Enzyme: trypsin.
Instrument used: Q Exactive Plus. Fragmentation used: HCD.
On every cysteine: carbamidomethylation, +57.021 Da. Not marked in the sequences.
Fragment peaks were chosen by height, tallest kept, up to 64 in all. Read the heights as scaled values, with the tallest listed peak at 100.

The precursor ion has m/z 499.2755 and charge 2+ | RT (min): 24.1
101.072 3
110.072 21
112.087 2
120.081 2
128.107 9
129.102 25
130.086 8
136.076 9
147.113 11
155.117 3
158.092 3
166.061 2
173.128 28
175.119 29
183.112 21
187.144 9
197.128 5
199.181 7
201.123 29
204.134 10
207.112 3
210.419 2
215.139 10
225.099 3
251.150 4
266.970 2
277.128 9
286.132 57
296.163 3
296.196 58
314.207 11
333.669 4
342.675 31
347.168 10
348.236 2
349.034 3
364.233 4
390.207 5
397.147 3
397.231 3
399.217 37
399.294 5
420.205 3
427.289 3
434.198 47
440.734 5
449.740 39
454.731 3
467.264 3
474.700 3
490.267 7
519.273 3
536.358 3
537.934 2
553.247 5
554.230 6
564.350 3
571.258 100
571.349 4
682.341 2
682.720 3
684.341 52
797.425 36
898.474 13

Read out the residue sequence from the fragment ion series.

Converting the precursor at m/z 499.2755 (2+) to neutral mass gives 996.536 Da.

Beginning at water plus a proton (19.018), read the y ions from the C-terminus:
y1 175.119: +156.101 = R
y3 347.168: +172.049 = a gap, perhaps D + G
y4 434.198: +87.030 = S
y5 571.258: +137.060 = H
y6 684.341: +113.083 = L/I
y7 797.425: +113.084 = L/I
y8 898.474: +101.049 = T
Step from the final y ion to the whole peptide (MH+): 99.07 = V

From the N-terminus, the b series, with one proton (1.007) as its origin:
b2 201.123: +200.116 = a gap, perhaps L/I + S, or T + V
b3 314.207: +113.084 = L/I
b4 427.289: +113.082 = L/I
b5 564.350: +137.061 = H

Combined: VTLLHS[172.049 Da]R. These steps give only the mass of each gap. Mass does not tell L from I, so L stands for either.

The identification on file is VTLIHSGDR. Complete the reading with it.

The gap of 172.049 is GD, calculated 172.048.
Peptide mass: 996.535 Da (calculated).

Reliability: 99%
Fragment assignments: y5 = 571.258 | b3-H2O = 296.196 | y5^2+ = 286.132 | y6 = 684.341 | y4 = 434.198 | y8^2+ = 449.740 | y7^2+ = 399.217 | y7 = 797.425 | y6^2+ = 342.675 | y1 = 175.119 | b2 = 201.123 | a2 = 173.128 | H immonium = 110.072 | b2-H2O = 183.112 | y8 = 898.474 | b3 = 314.207 | internal-TL = 215.139 | y3 = 347.168 | internal-TL-CO = 187.144 | y5-H2O^2+ = 277.128 | precursor-H2O^2+ = 490.267 | y5-NH3 = 554.230 | y8-H2O^2+ = 440.734 | internal-TL-H2O = 197.128 | y5-H2O = 553.247 | y7-H2O^2+ = 390.207 | a4 = 399.294 | y6-H2O^2+ = 333.669 | internal-LIH = 364.233 | internal-IH = 251.150 | internal-HSGD = 397.147 | b4 = 427.289 | y1-NH3 = 158.092 | b5 = 564.350 | a5 = 536.358 | internal-HS = 225.099 | R-NH3 immonium = 112.087